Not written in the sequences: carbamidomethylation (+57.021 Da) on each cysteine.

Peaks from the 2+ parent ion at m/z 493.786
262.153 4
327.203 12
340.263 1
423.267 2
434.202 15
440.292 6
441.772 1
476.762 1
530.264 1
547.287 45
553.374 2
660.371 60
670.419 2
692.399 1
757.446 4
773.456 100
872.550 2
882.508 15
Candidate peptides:
- NVLLLGDSR (99%)
Observed mass: 985.557 Da | Stretches of unproven order: N1-V2, G6-D7, S8-R9
Ion assignments:
ion	m/z
y_2	262.153
b_3	327.203
LLL internal	340.263
b_4-17	423.267
y_4	434.202
b_4	440.292
y_5-17	530.264
y_5	547.287
b_5	553.374
y_6	660.371
y_7	773.456

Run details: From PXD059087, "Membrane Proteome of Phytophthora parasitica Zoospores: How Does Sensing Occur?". This one is from Phytophthora nicotianae. Experimental condition: material: zoospore flagella membrane fraction; time: zoospore stage; medium: V8 liquid medium, then 2% water agar for 7 days, zoospores released in water; extract: membrane-enriched (Mem-PER), SDS-PAGE gel band in-gel tryptic digest. The protease used was trypsin. The mass spectrometer was timsTOF Pro.